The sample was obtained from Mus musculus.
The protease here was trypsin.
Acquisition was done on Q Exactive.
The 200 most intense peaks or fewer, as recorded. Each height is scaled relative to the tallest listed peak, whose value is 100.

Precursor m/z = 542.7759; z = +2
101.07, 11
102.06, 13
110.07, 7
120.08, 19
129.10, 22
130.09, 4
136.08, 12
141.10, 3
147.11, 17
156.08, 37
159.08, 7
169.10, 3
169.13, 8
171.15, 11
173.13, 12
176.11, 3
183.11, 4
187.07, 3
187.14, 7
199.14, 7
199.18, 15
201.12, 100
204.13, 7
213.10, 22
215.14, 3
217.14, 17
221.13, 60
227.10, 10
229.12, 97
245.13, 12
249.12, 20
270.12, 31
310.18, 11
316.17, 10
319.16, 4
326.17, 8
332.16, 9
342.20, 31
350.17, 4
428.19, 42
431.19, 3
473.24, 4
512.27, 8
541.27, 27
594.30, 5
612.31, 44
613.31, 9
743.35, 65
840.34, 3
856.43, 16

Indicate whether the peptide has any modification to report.
No, none to report.

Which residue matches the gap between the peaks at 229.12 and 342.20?
With a residue mass of 113.08, leucine or isoleucine (L/I) matches the gap of 113.08.

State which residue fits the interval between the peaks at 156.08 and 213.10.
The gap is 57.02, which matches glycine (G), residue mass 57.02.

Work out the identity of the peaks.
156.08 is y1 | 213.10 is y2 | 270.12 is y3 | 428.19 is y5 | 612.31 is y7 | 743.35 is y8 | 856.43 is y9 | 229.12 is b2 | 342.20 is b3 | 473.24 is b4 | 594.30 is y7-H2O | 201.12 is a2 | 159.08 is int. SA | 217.14 is int. IM-CO | 245.13 is int. IM | 316.17 is int. IMA | 110.07 is imm. H | 613.31 is y7 iso1

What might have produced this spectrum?
DLIMALSAGGH
ID confidence: near certain, 99%
Close rivals: none

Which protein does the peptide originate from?
Potassium voltage-gated channel subfamily A member 4 (Kcna4, Q61423), residues 338 to 348.